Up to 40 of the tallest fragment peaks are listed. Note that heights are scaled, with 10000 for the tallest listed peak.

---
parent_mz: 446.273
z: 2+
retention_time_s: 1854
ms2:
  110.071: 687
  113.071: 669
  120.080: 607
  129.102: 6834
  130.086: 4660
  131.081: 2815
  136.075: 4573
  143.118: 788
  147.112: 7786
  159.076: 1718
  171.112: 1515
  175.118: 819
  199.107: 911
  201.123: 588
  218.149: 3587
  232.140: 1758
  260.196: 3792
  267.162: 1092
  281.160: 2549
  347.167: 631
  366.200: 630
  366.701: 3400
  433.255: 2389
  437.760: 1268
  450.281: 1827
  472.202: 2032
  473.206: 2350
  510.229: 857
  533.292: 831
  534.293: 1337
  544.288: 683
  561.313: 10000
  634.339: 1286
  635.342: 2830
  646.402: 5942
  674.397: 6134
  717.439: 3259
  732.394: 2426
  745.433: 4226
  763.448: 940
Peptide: RIYQIAK
Chance of being right: 95%
Alternative assignments: none close
Chemical formula: C41H70N12O10; Explained intensity: 63%; Cleavage: one end was not made by the enzyme; Residues the ladder does not order: R1-Y3
Fragment matches: 129.102 is y(1)-H2O, 130.086 is y(1)-NH3, 136.075 is imm Y, 147.112 is y(1), 201.123 is y(2)-NH3, 218.149 is y(2), 281.160 is b(4)++, 433.255 is b(3), 437.760 is precursor-NH3++, 544.288 is b(4)-NH3, 561.313 is b(4), 646.402 is a(5), 674.397 is b(5), 717.439 is a(6), 745.433 is b(6)

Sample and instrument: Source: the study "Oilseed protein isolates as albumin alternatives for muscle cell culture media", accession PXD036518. Conditions of this sample: organism: Brassica napus; material: rapeseed protein isolate; extract: alkaline extraction, acid precipitation, soluble at pH 7.2, ultrafiltration 3 kDa. Digest: trypsin. The spectra come from Orbitrap Exploris 480, and fragmentation was by HCD.